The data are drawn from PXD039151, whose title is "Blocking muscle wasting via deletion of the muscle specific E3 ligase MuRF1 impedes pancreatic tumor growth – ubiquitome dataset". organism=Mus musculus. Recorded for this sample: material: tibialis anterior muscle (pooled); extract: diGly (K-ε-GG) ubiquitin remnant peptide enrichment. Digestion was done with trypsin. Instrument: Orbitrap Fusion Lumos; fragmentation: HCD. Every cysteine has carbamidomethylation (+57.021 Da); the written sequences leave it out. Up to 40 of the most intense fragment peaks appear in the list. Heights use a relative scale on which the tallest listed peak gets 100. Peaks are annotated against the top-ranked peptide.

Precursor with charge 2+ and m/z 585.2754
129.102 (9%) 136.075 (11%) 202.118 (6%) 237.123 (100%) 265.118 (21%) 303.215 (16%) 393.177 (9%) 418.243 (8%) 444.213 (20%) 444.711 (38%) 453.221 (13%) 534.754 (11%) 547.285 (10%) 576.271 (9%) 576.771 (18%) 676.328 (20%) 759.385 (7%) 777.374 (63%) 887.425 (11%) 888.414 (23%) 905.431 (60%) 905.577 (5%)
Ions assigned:
* 303.215 = y2 +RK
* 418.243 = y3 +D
* 547.285 = y4 +E
* 676.328 = y5 +E
* 777.374 = y6 +T
* 905.431 = y7 +Q
* 453.221 = y7^2+
* 534.754 = y8^2+ +Y
* 265.118 = b2 +TY
* 393.177 = b3 +Q
* 129.102 = y1-H2O
* 887.425 = y7-H2O
* 888.414 = y7-NH3
* 444.213 = y7-H2O^2+
* 444.711 = y7-NH3^2+
* 237.123 = a2
* 576.271 = prec-H2O^2+
* 576.771 = prec-NH3^2+
* 136.075 = immonium Y
Candidate: TYQTEEDRK
Confidence in the match: 0.99
Other candidates: none close
Monoisotopic mass: 1168.5360 Da | Mass error: +0.2 ppm | Explained intensity: 96% | Bonds covered: 7 of 8 | Neutral mass: 1168.536 Da | Order not shown by the fragments: R8-K9